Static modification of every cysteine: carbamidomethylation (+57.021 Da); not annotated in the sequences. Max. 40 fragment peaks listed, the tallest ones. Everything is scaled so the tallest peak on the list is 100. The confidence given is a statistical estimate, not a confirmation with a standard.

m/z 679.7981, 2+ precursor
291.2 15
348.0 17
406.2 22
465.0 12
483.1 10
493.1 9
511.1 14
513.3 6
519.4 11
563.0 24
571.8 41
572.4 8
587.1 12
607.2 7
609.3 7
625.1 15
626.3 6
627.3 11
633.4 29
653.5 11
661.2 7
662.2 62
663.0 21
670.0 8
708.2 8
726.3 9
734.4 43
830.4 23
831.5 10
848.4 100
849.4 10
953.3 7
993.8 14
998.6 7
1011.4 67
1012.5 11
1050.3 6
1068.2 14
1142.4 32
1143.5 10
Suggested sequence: TDMYNTNLDGSK 99%
PTMs: none | Calculated mass: 1357.5820 Da | Mass error: -0.3 ppm | Explained intensity: 70% | Bonds covered: 8 of 11 | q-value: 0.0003 | Observed mass: 1357.582 Da | Stretches of unproven order: T1-D2, G10-K12
Explained peaks:
ion	m/z
y3	291.2
y4	406.2
y5	519.4
y6	633.4
y7	734.4
y8	848.4
y9	1011.4
y10	1142.4
y10^2	571.8
b3	348.0
b4	511.1
b5	625.1
b6	726.3
b8	953.3
y8-H2O	830.4
b4-H2O	493.1
b5-H2O	607.2
b6-H2O	708.2
b9-H2O	1050.3
a4	483.1
y8-H2O+i	831.5
y8+i	849.4
y9+i	1012.5
y10+i	1143.5

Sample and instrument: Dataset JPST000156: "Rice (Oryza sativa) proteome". The sample was taken from Oryza sativa. The sample: material: undifferentiated cultured cells; extract: tryptic digest. Enzyme used for proteolysis: trypsin. What were the spectra measured on? LTQ Orbitrap. Fragment m/z values are accurate only to about 0.5.